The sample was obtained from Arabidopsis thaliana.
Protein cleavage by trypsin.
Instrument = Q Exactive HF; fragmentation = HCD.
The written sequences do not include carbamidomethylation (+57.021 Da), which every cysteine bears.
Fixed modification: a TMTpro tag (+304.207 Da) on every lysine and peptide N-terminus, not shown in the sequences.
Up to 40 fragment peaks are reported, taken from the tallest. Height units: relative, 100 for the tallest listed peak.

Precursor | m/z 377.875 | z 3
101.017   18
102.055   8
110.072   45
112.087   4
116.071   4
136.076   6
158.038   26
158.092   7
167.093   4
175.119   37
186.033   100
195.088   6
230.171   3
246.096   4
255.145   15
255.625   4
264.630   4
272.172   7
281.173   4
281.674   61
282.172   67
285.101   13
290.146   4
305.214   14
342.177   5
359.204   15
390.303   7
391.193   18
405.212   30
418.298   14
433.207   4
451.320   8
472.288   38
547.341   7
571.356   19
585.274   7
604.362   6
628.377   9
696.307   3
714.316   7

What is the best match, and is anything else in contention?
LEGHTDR
Chance of being right: 99%

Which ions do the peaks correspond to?
102.06,imm E
110.07,imm H
112.09,imm R-NH3
158.09,y(1)-NH3
175.12,y(1)
255.63,y(4)-H2O++
264.63,y(4)++
290.15,y(2)
305.21,whole tag
390.30,a(1)
391.19,y(3)
418.30,b(1)
547.34,b(2)
585.27,y(5)
604.36,b(3)
696.31,y(6)-H2O
714.32,y(6)

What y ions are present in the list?
y1, y2, y3, y4, y5 and y6.

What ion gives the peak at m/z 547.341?
Ion b(2) is the peak at m/z 547.341: the first 2 residues (LE), charge 1+.

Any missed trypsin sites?
No.